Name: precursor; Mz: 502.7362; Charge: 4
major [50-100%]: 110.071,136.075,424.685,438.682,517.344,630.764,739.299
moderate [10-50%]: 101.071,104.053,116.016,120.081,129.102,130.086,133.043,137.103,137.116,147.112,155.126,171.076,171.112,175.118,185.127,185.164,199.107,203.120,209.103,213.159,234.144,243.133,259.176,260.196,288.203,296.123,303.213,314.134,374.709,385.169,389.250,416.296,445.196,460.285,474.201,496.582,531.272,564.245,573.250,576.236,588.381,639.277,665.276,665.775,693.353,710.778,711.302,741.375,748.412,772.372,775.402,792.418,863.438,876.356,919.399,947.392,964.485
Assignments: 147.112 y1 +K, 303.213 y2 +R, 416.296 y3 +I, 517.344 y4 +T, 259.176 y4^2, 588.381 y5 +A, 748.412 y6 +C[Carbamidomethyl], 374.709 y6^2, 863.438 y7 +D, 964.485 y8 +T, 531.272 y9^2 +P, 445.196 b3 +C[Carbamidomethyl]RQ, 576.236 b4 +M, 739.299 b5 +Y, 876.356 b6 +H, 438.682 b6^2, 947.392 b7 +A, 474.201 b7^2, 573.250 b9^2 +PT, 630.764 b10^2 +D, 710.778 b11^2 +C[Carbamidomethyl], 129.102 y1-H2O, 130.086 y1-NH3, 564.245 b9-H2O^2, 133.043 a1, 711.302 a5, 919.399 a7, 171.112 int. PT-CO, 199.107 int. PT, 209.103 int. HA, 296.123 int. PTD-H2O, 314.134 int. PTD, 385.169 int. APTD, 101.071 imm(Q), 104.053 imm(M), 110.071 imm(H), 136.075 imm(Y)
ID: C[Carbamidomethyl]RQMYHAPTDC[Carbamidomethyl]ATIRK
Assignment confidence: high
Could also be: nothing close
PTMs: carbamidomethylation on C1 and carbamidomethylation on C11
Molecular formula: C82H134N28O25S3
Matched intensity: 72%
Source protein: E3 ubiquitin-protein ligase ARIH2 (ARIH2, O95376)
Protein positions: 260-275
Stretches of unproven order: C1-Q3

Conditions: The sample was prepared from Homo sapiens. Digested with trypsin. The fragments were produced by HCD.